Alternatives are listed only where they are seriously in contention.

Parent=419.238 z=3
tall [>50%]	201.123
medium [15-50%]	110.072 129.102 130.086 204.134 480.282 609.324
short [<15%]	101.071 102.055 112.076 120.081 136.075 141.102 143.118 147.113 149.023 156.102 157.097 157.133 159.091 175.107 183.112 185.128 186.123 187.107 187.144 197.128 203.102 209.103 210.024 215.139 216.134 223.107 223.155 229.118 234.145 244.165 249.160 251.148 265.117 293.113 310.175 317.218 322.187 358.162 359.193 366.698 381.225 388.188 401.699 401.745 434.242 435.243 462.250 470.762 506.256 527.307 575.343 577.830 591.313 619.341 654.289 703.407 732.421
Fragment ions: y(1)-H2O (129.102) | y(1)-NH3 (130.086) | immonium H (110.072) | y(6) (619.341) | y(1) (147.113) | y(8)²⁺ (435.243) | a(2) (175.107) | y(7) (732.421) | internal-LAH (322.187) | y(5) (506.256) | y(9)²⁺ (470.762) | b(2) (203.102) | y(11)²⁺ (577.830) | y(10)²⁺ (527.307) | y(2) (234.145) | y(2)-H2O (216.134) | y(6)²⁺ (310.175) | y(9)-NH3²⁺ (462.250)
Proposed peptide: TTLAHIIASNSK
Match confidence: 0.99
Modified residues: none
Molecular formula: C54H94N16O18
Calculated monoisotopic mass: 1254.6932 Da
Matched intensity: 31%
Bond coverage: 9 of 11
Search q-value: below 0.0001
Protein match: ATPase WRNIP1 (WRNIP1, Q96S55)
Residues: 275-286
Species: Homo sapiens
Neutral mass: 1254.692 Da

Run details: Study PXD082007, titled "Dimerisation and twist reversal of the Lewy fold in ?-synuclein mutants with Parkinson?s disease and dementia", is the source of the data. The sample was prepared from Homo sapiens. Sample details: material: brain; extract: sarkosyl-insoluble fraction; clinical group: Parkinson's disease; method: label-free LC-MS/MS, Q Exactive Plus. For digestion, trypsin was used. The peptide ions were fragmented by HCD.